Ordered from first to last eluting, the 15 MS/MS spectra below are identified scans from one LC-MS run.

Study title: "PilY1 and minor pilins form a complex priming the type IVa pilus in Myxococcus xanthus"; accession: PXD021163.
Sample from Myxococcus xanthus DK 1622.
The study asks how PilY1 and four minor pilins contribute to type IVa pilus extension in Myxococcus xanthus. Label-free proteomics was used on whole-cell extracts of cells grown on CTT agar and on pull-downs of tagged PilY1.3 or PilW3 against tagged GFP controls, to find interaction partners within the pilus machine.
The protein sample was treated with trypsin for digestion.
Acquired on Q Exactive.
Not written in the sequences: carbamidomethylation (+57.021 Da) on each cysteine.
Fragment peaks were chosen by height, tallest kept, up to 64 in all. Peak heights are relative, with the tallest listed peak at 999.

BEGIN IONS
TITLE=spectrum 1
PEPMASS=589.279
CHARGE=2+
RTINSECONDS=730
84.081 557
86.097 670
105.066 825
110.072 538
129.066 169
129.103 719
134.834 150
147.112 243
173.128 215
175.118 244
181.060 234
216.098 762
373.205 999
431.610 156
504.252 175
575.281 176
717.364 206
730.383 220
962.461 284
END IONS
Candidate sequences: {"SQGTSAAAMPEK": "99%"}
What each peak is: 84.081 imm K-17, 129.103 y1-18, 147.112 y1, 216.098 b2, 373.205 y3, 504.252 y4, 575.281 y5, 717.364 y7, 962.461 y10

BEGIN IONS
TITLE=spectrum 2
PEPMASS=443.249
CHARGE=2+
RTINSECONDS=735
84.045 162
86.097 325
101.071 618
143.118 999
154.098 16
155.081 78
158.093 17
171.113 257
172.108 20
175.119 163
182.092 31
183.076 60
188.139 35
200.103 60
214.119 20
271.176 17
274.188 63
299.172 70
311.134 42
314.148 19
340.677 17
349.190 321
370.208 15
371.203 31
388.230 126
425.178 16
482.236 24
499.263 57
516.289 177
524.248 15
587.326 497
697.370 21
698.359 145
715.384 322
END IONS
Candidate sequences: {"GLQAQNVR": "99%"}
What each peak is: 84.045 imm Q-17, 86.097 imm L/I, 101.071 imm Q, 143.118 a2, 158.093 y1-17, 171.113 b2, 172.108 internal QA-28, 175.119 y1, 200.103 internal QA, 214.119 internal NV, 271.176 a3, 274.188 y2, 299.172 b3, 314.148 internal AQN, 370.208 b4, 371.203 y3-17, 388.230 y3, 499.263 y4-17, 516.289 y4, 587.326 y5, 698.359 y6-17, 715.384 y6

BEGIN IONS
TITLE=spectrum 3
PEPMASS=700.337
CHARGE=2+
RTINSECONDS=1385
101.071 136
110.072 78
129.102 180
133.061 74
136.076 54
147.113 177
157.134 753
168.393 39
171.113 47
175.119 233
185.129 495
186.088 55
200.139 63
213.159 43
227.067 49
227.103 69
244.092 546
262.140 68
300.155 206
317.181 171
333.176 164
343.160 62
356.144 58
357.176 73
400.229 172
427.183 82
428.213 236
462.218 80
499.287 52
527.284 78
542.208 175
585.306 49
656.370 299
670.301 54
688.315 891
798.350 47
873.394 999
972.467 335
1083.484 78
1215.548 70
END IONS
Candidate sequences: {"ALDQVGQPEEADK": "99%"}
What each peak is: 101.071 imm Q, 129.102 y1-18, 147.113 y1, 157.134 a2, 185.129 b2, 186.088 internal GQ, 227.103 internal PE, 244.092 internal DQ, 262.140 y2, 300.155 b3, 333.176 y3, 343.160 internal DQV, 356.144 internal PEE, 357.176 internal LDQ, 427.183 internal PEEA, 428.213 b4, 462.218 y4, 499.287 a5, 527.284 b5, 542.208 internal PEEAD, 670.301 y6-18, 688.315 y6, 873.394 y8, 972.467 y9, 1215.548 y11

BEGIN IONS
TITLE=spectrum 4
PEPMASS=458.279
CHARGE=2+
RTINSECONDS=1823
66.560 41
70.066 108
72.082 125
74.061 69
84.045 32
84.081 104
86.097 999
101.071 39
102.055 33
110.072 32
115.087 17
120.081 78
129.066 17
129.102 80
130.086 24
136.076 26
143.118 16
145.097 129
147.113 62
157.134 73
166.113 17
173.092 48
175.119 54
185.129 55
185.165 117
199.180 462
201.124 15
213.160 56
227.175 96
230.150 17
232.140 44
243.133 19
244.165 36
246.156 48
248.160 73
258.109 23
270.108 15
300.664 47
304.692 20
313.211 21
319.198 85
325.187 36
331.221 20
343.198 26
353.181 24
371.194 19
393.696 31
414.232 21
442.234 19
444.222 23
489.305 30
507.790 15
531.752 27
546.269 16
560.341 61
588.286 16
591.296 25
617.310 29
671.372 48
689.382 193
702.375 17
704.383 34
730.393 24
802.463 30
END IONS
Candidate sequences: {"LIEAGIATK": "99%"}
What each peak is: 74.061 imm T, 84.045 imm E-18, 84.081 imm K-17, 86.097 imm L/I, 101.071 internal AG-28, 102.055 imm E, 129.066 internal AG, 129.102 y1-18, 130.086 y1-17, 145.097 internal AT-28, 147.113 y1, 157.134 internal IA-28, 173.092 internal AT, 185.129 internal IA, 199.180 a2, 227.175 b2, 230.150 y2-18, 243.133 internal IE, 248.160 y2, 258.109 internal EAG, 319.198 y3, 343.198 internal GIAT, 371.194 internal IEAG, 489.305 y5, 560.341 y6, 671.372 y7-18, 689.382 y7, 802.463 y8

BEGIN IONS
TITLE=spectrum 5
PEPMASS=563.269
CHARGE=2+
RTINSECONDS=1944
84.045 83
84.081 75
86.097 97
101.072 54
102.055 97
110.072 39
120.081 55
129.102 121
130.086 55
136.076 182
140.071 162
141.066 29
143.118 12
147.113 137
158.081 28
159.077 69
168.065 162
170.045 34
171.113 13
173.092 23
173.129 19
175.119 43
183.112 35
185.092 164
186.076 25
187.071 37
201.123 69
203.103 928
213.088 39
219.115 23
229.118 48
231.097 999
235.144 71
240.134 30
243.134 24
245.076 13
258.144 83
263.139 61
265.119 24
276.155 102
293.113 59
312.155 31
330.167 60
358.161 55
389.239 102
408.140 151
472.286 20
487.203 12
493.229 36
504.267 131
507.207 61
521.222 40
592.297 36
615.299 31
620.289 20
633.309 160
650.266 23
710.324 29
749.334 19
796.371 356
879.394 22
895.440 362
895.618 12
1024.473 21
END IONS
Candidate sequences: {"TEVYEDLEK": "99%"}
What each peak is: 84.045 imm E-18, 84.081 imm K-17, 86.097 imm L/I, 102.055 imm E, 129.102 y1-18, 130.086 y1-17, 136.076 imm Y, 147.113 y1, 201.123 internal EV-28, 203.103 a2, 213.088 b2-18, 229.118 internal EV, 231.097 b2, 235.144 internal VY-28, 243.134 internal LE, 245.076 internal ED, 258.144 y2-18, 263.139 internal VY, 265.119 internal YE-28, 276.155 y2, 293.113 internal YE, 312.155 b3-18, 330.167 b3, 358.161 internal EDL, 389.239 y3, 408.140 internal YED, 487.203 internal EDLE, 493.229 b4, 504.267 y4, 507.207 internal VYED, 521.222 internal EVYE, 615.299 y5-18, 633.309 y5, 796.371 y6, 895.440 y7

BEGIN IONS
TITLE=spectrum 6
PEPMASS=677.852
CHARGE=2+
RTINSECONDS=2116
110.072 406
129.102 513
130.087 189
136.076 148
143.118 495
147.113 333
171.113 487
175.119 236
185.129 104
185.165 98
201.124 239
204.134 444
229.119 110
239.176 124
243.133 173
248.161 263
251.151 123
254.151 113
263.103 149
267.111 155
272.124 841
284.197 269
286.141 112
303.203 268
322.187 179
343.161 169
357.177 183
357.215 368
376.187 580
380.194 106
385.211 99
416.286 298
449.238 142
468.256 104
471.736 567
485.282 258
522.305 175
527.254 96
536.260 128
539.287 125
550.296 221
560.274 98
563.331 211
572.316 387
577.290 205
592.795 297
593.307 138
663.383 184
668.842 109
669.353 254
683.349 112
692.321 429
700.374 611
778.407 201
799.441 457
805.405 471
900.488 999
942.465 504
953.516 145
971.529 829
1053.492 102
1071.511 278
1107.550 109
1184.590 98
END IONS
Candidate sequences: {"GLLEHLDQSNTK": "99%"}
What each peak is: 110.072 imm H, 129.102 y1-18, 130.087 y1-17, 143.118 a2, 147.113 y1, 171.113 b2, 248.161 y2, 284.197 b3, 357.177 internal LDQ, 380.194 internal LEH, 449.238 y4, 471.736 y8^2+, 522.305 a5, 527.254 y9-18^2+, 536.260 y9^2+, 550.296 b5, 577.290 y5, 592.795 y10^2+, 663.383 b6, 668.842 parent-18^2+, 692.321 y6, 778.407 b7, 805.405 y7, 942.465 y8, 1053.492 y9-18, 1071.511 y9, 1107.550 b10, 1184.590 y10
Another precursor seems to contribute: VGDIATVQSPGGVR [z=2] - 175.119 y1, 272.124 b3, 385.211 b4, 485.282 y5, 572.316 y6, 700.374 y7, 799.441 y8, 900.488 y9, 971.529 y10

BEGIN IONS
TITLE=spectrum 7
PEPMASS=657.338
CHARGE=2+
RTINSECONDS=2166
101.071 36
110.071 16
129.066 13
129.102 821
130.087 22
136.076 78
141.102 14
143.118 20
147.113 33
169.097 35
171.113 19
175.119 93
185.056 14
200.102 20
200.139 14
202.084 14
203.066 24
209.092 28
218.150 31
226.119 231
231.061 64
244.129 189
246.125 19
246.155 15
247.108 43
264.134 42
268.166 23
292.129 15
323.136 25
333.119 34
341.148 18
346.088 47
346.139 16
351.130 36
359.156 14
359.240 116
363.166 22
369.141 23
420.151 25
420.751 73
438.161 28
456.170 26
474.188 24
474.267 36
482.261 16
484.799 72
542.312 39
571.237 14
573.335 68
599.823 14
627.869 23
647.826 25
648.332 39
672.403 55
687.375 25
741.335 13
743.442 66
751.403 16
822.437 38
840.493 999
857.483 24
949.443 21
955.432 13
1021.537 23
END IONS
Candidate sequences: {"DDDKPAVVDLAR": "99%"}
What each peak is: 141.102 internal PA-28, 143.118 internal AV-28, 169.097 internal PA, 171.113 internal AV, 175.119 y1, 203.066 a2, 231.061 b2, 244.129 internal DK, 246.155 y2, 268.166 internal PAV, 346.088 b3, 359.156 internal DDK, 359.240 y3, 420.751 y8^2+, 456.170 b4-18, 474.188 b4, 474.267 y4, 482.261 internal PAVVD, 484.799 y9^2+, 542.312 y10^2+, 571.237 b5, 573.335 y5, 599.823 y11^2+, 648.332 parent-18^2+, 672.403 y6, 741.335 b7, 743.442 y7, 840.493 y8, 955.432 b9

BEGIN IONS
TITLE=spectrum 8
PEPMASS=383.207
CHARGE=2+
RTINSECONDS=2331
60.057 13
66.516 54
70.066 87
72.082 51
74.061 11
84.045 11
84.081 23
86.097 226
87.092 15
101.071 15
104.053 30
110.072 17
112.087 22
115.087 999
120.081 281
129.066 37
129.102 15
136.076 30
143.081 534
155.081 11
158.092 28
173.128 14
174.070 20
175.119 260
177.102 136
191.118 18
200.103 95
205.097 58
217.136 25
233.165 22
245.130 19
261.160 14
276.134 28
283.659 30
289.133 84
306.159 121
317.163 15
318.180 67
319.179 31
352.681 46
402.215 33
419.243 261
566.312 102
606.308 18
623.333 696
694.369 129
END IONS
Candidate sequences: {"AAGFLMR": "99%"}
What each peak is: 86.097 imm L/I, 101.071 internal AG-28, 104.053 imm M, 112.087 imm R-17, 115.087 a2, 120.081 imm F, 129.066 internal AG, 143.081 b2, 158.092 y1-17, 175.119 y1, 177.102 internal GF-28, 200.103 b3, 205.097 internal GF, 217.136 internal LM-28, 233.165 internal FL-28, 245.130 internal LM, 261.160 internal FL, 276.134 internal AGF, 283.659 y4^2+, 289.133 y2-17, 306.159 y2, 318.180 internal GFL, 402.215 y3-17, 419.243 y3, 566.312 y4, 606.308 y5-17, 623.333 y5, 694.369 y6

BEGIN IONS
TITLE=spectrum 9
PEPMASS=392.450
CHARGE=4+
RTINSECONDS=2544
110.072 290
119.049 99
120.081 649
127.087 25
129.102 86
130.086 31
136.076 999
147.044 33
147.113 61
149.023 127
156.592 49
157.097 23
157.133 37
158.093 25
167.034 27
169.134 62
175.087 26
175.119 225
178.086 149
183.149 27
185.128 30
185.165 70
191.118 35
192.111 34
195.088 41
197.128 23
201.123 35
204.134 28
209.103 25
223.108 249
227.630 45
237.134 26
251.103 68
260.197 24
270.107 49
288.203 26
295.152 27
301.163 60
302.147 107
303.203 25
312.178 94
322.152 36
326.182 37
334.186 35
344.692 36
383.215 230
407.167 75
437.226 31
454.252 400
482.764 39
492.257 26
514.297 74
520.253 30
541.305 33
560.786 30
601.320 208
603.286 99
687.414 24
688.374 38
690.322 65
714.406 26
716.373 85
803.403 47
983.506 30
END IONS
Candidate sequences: {"YSPVHGPDIFAAHR": "99%"}
What each peak is: 110.072 imm H, 120.081 imm F, 136.076 imm Y, 156.592 y2^2+, 158.093 y1-17, 169.134 internal PV-28, 175.119 y1, 192.111 y3^2+, 195.088 internal HG, 197.128 internal PV, 209.103 internal AH, 223.108 a2, 227.630 y4^2+, 237.134 internal VH, 251.103 b2, 270.107 internal GPD, 295.152 y2-17, 301.163 y5^2+, 312.178 y2, 334.186 internal PVH, 383.215 y3, 407.167 internal HGPD, 437.226 y4-17, 454.252 y4, 492.257 y9^2+, 560.786 y10^2+, 601.320 y5, 603.286 internal PVHGPD, 714.406 y6, 983.506 y9

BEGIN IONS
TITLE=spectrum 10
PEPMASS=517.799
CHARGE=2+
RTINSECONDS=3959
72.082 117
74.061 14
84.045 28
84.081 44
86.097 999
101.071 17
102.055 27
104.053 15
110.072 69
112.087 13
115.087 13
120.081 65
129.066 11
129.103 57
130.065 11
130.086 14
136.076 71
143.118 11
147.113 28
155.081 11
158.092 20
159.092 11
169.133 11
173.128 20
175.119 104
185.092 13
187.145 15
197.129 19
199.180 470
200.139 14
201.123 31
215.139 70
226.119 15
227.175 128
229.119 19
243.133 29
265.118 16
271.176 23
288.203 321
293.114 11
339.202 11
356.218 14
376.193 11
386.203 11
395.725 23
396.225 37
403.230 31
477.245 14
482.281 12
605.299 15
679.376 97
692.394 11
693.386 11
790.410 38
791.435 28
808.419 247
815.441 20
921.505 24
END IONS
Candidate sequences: {"LIEYLDLR": "99%"}
What each peak is: 84.045 imm E-18, 86.097 imm L/I, 102.055 imm E, 112.087 imm R-17, 136.076 imm Y, 158.092 y1-17, 175.119 y1, 199.180 a2, 201.123 internal LD-28, 215.139 internal IE-28, 227.175 b2, 229.119 internal LD, 243.133 internal IE, 265.118 internal EY-28, 271.176 y2-17, 288.203 y2, 293.114 internal EY, 356.218 b3, 386.203 y3-17, 403.230 y3, 679.376 y5, 790.410 y6-18, 808.419 y6, 921.505 y7

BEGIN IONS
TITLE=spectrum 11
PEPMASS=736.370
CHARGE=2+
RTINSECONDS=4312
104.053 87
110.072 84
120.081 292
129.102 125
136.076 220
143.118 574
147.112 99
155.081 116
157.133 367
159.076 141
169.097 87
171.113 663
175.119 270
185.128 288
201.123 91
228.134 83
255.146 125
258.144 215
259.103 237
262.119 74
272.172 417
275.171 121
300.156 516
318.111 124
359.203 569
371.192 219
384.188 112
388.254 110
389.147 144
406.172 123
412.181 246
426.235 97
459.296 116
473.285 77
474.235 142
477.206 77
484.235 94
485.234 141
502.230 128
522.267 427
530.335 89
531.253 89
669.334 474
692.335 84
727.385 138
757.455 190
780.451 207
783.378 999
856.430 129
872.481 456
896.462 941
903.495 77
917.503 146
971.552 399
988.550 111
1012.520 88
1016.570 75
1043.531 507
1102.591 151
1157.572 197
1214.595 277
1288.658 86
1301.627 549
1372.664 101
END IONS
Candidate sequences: {"VASGNFLNFYSPR": "99%"}
What each peak is: 120.081 imm F, 136.076 imm Y, 143.118 a2, 159.076 internal AS, 171.113 b2, 175.119 y1, 228.134 internal LN, 255.146 y2-17, 258.144 b3, 259.103 internal SGN, 262.119 internal NF, 272.172 y2, 359.203 y3, 406.172 internal SGNF, 412.181 b5-17, 522.267 y4, 669.334 y5, 783.378 y6, 896.462 y7, 1043.531 y8, 1157.572 y9, 1214.595 y10, 1301.627 y11, 1372.664 y12
Another precursor seems to contribute: ALDAMVDGGLAAIQK [z=2] - 147.112 y1, 185.128 b2, 275.171 y2, 300.156 b3, 371.192 b4, 388.254 y3, 459.296 y4, 502.230 b5, 757.455 y8, 872.481 y9, 971.552 y10, 1102.591 y11, 1288.658 y13

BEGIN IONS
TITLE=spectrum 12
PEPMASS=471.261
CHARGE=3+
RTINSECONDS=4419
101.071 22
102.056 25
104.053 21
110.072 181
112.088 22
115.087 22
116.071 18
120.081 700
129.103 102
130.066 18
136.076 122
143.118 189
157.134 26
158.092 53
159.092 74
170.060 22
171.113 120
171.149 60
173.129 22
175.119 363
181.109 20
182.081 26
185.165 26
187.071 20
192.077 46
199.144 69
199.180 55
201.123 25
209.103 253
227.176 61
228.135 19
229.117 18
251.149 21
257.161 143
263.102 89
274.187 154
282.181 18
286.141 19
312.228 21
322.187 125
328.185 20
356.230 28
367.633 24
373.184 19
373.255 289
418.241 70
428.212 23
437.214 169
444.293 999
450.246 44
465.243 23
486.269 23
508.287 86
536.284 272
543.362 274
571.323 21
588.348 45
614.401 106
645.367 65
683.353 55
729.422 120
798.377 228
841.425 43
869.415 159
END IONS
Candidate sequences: {"AHLDVFDAVAVVR": "99%"}
What each peak is: 110.072 imm H, 112.088 imm R-17, 120.081 imm F, 143.118 internal AV-28, 158.092 y1-17, 171.113 internal AV, 171.149 internal VV-28, 175.119 y1, 181.109 a2, 187.071 internal DA, 199.144 internal VV, 201.123 internal LD-28, 209.103 b2, 229.117 internal LD, 251.149 internal HL, 257.161 y2-17, 263.102 internal FD, 274.187 y2, 286.141 internal DAV, 322.187 b3, 328.185 internal LDV, 356.230 y3-17, 373.255 y3, 437.214 b4, 444.293 y4, 465.243 internal HLDV, 508.287 a5, 536.284 b5, 543.362 y5, 614.401 y6, 683.353 b6, 729.422 y7, 798.377 b7, 841.425 a8, 869.415 b8

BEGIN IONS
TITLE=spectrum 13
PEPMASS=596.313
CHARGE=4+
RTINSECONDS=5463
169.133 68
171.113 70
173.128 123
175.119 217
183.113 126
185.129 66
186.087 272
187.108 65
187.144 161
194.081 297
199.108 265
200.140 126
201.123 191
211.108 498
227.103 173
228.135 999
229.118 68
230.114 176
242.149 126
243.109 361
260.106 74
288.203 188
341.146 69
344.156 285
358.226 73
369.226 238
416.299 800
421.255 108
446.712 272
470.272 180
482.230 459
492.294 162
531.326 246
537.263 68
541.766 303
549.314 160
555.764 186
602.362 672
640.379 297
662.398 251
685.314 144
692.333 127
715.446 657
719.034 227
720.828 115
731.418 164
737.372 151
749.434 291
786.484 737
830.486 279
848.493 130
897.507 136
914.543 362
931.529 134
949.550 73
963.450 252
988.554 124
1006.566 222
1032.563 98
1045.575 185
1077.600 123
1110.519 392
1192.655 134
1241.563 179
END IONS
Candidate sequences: {"VQPENLTHAEAFMQALADLRK": "90%"}
What each peak is: 200.140 a2, 211.108 b2-17, 228.135 b2, 341.146 internal PEN, 358.226 y6^2+, 416.299 y3, 531.326 y4, 602.362 y5, 692.333 internal PENLTH, 715.446 y6, 719.034 y19^3+, 786.484 y7, 897.507 y8-17, 914.543 y8, 1045.575 y9, 1192.655 y10

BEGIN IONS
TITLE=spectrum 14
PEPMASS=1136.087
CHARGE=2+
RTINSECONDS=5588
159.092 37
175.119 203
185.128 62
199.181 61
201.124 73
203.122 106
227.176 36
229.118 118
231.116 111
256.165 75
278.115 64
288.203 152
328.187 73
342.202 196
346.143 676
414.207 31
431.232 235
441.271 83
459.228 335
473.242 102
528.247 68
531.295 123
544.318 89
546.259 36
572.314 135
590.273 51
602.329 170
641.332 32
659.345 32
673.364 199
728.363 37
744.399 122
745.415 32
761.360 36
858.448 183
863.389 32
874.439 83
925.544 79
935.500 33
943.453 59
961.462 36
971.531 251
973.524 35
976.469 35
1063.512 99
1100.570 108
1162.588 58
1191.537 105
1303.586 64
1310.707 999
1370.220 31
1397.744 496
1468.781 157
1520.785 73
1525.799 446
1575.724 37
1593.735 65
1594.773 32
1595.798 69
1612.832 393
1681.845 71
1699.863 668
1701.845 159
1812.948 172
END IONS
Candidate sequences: {"MVDLLSSGASPLELNAAANEIR": "99%"}
What each peak is: 175.119 y1, 199.181 internal LL-28, 201.124 internal LS, 203.122 a2, 227.176 internal LL, 229.118 internal DL, 231.116 b2, 288.203 y2, 328.187 internal VDL, 342.202 internal DLL, 346.143 b3, 431.232 a4, 441.271 internal VDLL, 459.228 b4, 531.295 y4, 544.318 a5, 572.314 b5, 602.329 y5, 641.332 b6-18, 659.345 b6, 673.364 y6, 728.363 b7-18, 744.399 y7, 858.448 y8, 874.439 b9, 943.453 b10-18, 961.462 b10, 971.531 y9, 1100.570 y10, 1310.707 y12, 1397.744 y13, 1468.781 y14, 1525.799 y15, 1595.798 y16-17, 1612.832 y16, 1681.845 y17-18, 1699.863 y17, 1812.948 y18

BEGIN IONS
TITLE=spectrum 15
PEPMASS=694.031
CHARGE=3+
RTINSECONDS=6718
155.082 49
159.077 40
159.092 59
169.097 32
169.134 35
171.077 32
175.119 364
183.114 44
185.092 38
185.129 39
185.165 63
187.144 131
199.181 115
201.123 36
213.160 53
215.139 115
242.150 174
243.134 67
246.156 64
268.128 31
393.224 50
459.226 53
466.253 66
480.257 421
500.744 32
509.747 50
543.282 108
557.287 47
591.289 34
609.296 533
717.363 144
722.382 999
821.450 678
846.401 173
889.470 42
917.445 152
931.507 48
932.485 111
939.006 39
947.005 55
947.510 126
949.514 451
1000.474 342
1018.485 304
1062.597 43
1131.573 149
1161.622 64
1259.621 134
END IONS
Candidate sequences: {"KLSAEGMEATLQVLESFAR": "99%"}
What each peak is: 159.077 internal SA, 175.119 y1, 183.114 internal LS-18, 185.165 internal VL-28, 187.144 internal TL-28, 201.123 internal LS, 213.160 internal VL, 215.139 internal TL, 242.150 internal LQ, 243.134 internal LE, 246.156 y2, 393.224 y3, 459.226 b9^2+, 466.253 y8-18^2+, 480.257 y4, 500.744 b10-18^2+, 509.747 b10^2+, 557.287 b11-18^2+, 591.289 y5-18, 609.296 y5, 717.363 b7, 722.382 y6, 821.450 y7, 846.401 b8, 917.445 b9, 931.507 y8-18, 932.485 y8-17, 949.514 y8, 1000.474 b10-18, 1018.485 b10, 1062.597 y9, 1131.573 b11, 1259.621 b12